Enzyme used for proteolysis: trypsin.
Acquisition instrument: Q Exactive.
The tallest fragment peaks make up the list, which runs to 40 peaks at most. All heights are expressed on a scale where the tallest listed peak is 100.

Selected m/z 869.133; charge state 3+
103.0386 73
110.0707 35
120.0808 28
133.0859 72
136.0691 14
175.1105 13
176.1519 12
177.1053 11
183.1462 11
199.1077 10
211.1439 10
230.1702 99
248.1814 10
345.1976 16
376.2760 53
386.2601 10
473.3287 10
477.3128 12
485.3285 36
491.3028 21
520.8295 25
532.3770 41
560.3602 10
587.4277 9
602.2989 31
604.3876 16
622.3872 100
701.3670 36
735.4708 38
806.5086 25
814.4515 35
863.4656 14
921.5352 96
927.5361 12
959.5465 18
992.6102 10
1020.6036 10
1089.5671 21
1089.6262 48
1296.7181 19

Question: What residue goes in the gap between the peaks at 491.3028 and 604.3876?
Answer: The two peaks differ by 113.0848; this matches leucine or isoleucine (L/I), residue mass 113.0841.

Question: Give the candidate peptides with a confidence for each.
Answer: (+229.16)-VGVHIADVSYFVPEGSDLDK(+229.16)
Certainty: 99%

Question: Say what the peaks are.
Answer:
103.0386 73 n/a
110.0707 35 immonium H
120.0808 28 immonium F
133.0859 72 n/a
136.0691 14 n/a
175.1105 13 n/a
176.1519 12 n/a
177.1053 11 n/a
183.1462 11 n/a
199.1077 10 n/a
211.1439 10 n/a
230.1702 99 intact tag
248.1814 10 n/a
345.1976 16 n/a
376.2760 53 y1
386.2601 10 b2
473.3287 10 n/a
477.3128 12 n/a
485.3285 36 b3
491.3028 21 y2
520.8295 25 n/a
532.3770 41 n/a
560.3602 10 n/a
587.4277 9 n/a
602.2989 31 n/a
604.3876 16 y3
622.3872 100 b4
701.3670 36 n/a
735.4708 38 b5
806.5086 25 b6
814.4515 35 n/a
863.4656 14 y6
921.5352 96 b7
927.5361 12 n/a
959.5465 18 n/a
992.6102 10 a8
1020.6036 10 b8
1089.5671 21 y8
1089.6262 48 b9-H2O
1296.7181 19 n/a

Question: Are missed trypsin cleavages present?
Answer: Missed cleavages: none.

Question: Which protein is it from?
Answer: DIS3-like exonuclease 2 (DIS3L2, Q8IYB7), residues 406 to 425.